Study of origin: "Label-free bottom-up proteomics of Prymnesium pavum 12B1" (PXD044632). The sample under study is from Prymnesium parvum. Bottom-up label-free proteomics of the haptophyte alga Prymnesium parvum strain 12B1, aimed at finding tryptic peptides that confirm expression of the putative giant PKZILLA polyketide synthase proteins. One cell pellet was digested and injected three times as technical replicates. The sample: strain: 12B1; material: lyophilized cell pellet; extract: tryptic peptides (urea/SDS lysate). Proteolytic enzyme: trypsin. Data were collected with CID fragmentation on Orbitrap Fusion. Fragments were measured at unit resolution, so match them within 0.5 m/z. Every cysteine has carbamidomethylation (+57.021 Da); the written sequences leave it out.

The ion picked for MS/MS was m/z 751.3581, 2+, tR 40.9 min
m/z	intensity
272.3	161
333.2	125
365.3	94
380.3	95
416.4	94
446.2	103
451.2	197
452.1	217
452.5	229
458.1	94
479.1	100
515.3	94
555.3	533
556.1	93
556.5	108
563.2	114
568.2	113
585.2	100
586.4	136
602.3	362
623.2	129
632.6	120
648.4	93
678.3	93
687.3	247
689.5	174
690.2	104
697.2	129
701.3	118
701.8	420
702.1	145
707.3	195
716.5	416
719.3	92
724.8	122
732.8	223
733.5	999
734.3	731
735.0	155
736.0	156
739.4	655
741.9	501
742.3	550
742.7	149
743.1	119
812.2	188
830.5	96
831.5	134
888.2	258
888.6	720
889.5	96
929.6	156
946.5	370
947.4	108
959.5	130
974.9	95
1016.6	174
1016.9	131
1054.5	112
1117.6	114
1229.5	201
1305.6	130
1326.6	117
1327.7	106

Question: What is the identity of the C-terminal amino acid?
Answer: It is arginine (R).

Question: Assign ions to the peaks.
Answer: 333.2 -> y3, 563.2 -> y5, 678.3 -> y6, 888.6 -> y8, 959.5 -> y9, 1016.6 -> y10, 1117.6 -> y11, 1305.6 -> y13, 701.8 -> y14²⁺, 1054.5 -> b11, 515.3 -> a6, 742.3 -> parent-H2O²⁺, 889.5 -> y8 M+1

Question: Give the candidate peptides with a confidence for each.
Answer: {"VPTSTGAPIDDDSAR": "very high"}

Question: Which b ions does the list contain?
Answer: b11.

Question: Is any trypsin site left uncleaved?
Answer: It has none.

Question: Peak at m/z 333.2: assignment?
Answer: m/z 333.2: y3, the last 3 residues (SAR), charge 1+.

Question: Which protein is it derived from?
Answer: Kinesin motor domain-containing protein (AB1Y20_003997, A0AB34J6L1), residues 588 to 602.